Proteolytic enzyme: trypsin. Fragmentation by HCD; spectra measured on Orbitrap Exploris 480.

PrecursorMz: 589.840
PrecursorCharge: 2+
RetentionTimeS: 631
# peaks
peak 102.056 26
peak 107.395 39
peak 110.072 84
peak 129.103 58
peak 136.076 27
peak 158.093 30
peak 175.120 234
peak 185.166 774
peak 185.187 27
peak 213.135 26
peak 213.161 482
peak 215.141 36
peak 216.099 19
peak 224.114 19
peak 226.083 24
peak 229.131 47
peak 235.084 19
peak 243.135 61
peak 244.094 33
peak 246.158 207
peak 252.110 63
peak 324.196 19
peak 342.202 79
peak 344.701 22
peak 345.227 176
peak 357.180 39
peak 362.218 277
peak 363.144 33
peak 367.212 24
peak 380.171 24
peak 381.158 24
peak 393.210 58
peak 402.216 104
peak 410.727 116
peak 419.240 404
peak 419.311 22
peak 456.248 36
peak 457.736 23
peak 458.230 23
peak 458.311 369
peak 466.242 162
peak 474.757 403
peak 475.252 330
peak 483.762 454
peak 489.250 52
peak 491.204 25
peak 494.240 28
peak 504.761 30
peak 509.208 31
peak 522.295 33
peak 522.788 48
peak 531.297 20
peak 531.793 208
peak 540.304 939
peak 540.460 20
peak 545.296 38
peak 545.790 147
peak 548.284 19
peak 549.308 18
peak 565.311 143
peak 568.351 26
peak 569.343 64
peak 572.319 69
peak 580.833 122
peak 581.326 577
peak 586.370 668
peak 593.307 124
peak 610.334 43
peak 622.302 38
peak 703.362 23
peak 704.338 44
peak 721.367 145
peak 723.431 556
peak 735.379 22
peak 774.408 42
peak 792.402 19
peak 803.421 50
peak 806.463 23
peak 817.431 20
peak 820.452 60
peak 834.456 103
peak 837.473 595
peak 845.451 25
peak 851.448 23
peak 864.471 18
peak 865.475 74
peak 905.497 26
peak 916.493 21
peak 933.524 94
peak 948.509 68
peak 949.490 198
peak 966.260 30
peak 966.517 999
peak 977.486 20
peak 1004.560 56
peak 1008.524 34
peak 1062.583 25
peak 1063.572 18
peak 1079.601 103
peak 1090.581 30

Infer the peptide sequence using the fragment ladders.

The precursor's neutral mass is 1177.665 Da, given m/z 589.840 and charge 2+.

Series: y; read from: C-terminus; start: water plus a proton (19.018):
y1 175.120: +156.102 = R
y2 246.158: +71.038 = A
y3 345.227: +99.069 = V
y4 458.311: +113.084 = L/I
y5 586.370: +128.059 = Q
y6 723.431: +137.061 = H
y7 837.473: +114.042 = N
y8 966.517: +129.044 = E
y9 1079.601: +113.084 = L/I
From the final y ion to the whole peptide (MH+): 99.07 = V

Take a proton (1.007) as the start and read the b series from the N-terminus:
b2 213.161: +212.154 = a gap (could be L/I + V, in either order)
b3 342.202: +129.041 = E
b4 456.248: +114.046 = N
b5 593.307: +137.059 = H
b6 721.367: +128.060 = Q
b7 834.456: +113.089 = L/I
b8 933.524: +99.068 = V
b9 1004.560: +71.036 = A
Going from the last b ion to the whole peptide (MH+ minus water): 156.10 = R

So the match is VLENHQLVAR, and its mass works out to 1177.657 Da. The masses do not tell L from I, so that choice is not read from the ladders.

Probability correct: 99%
Ions assigned:
- 966.517: y8
- 540.304: y9++
- 185.166: a2
- 586.370: y5
- 837.473: y7
- 581.326: prec-NH3++
- 723.431: y6
- 213.161: b2
- 483.762: y8++
- 419.240: y7++
- 474.757: y8-H2O++
- 458.311: y4
- 475.252: y8-NH3++
- 362.218: y6++
- 175.120: y1
- 531.793: y9-NH3++
- 246.158: y2
- 949.490: y8-NH3
- 345.227: y3
- 721.367: b6
- 565.311: a5
- 593.307: b5
- 580.833: prec-H2O++
- 410.727: y7-NH3++
- 834.456: b7
- 1079.601: y9
- 933.524: b8
- 110.072: immonium H
- 342.202: b3
- 948.509: y8-H2O
- 569.343: y5-NH3
- 252.110: internal NH
- 243.135: internal LE
- 820.452: y7-NH3
- 1004.560: b9
- 229.131: y2-NH3
- 704.338: b6-NH3
- 357.180: internal LEN
- 215.141: internal LE-CO
- 456.248: b4
- 244.094: internal EN
- 158.093: y1-NH3
- 494.240: internal LENH
- 102.056: immonium E
- 1062.583: y9-NH3
- 226.083: internal EN-H2O
- 380.171: internal NHQ
- 703.362: b6-H2O
- 916.493: b8-NH3
- 817.431: b7-NH3
- 531.297: y9-H2O++
- 216.099: internal EN-CO
- 324.196: b3-H2O
- 224.114: internal NH-CO